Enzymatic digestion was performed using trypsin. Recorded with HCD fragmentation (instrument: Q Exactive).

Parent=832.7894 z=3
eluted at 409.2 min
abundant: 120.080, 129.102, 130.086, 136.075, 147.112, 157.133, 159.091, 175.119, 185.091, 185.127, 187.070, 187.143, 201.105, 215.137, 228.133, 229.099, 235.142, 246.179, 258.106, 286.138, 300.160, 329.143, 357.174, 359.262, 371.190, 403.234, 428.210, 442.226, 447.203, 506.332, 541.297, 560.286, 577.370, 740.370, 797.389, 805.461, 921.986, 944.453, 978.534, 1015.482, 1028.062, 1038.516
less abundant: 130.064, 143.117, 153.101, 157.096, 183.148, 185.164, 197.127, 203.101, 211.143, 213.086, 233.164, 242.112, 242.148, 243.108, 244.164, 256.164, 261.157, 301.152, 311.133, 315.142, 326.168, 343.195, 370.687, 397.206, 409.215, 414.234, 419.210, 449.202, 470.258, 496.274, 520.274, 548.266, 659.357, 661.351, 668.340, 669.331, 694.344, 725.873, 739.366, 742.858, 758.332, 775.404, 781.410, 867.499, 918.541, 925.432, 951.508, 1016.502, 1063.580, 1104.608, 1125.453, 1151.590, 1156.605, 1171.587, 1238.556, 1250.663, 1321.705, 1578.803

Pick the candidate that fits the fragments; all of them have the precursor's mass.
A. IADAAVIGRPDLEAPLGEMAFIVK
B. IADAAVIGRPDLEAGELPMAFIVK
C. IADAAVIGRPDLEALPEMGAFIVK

Candidate B, IADAAVIGRPDLEAGELPMAFIVK. The matched b and y ions number 19 for A, 22 for B and 20 for C.

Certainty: firm
Peak identities:
120.080	imm F
129.102	y1-H2O
130.086	y1-NH3
147.112	y1
157.133	a2
185.127	b2
242.148	int AAV
246.179	y2
258.106	int ADA
326.168	int PDL
329.143	int ADAA
343.195	a4
357.174	int DAAV
359.262	y3
371.190	b4
397.206	int GELP
403.234	y7++
414.234	a5
442.226	b5
447.203	int PMAF
506.332	y4
541.297	b6
560.286	int PMAFI
577.370	y5
659.357	int PMAFIV
661.351	b13++
805.461	y7
867.499	b9
918.541	y8
921.986	y17++
978.534	y18++
1028.062	y19++
1063.580	y20++
1104.608	y10
1156.605	y22++
1321.705	b13
1578.803	b16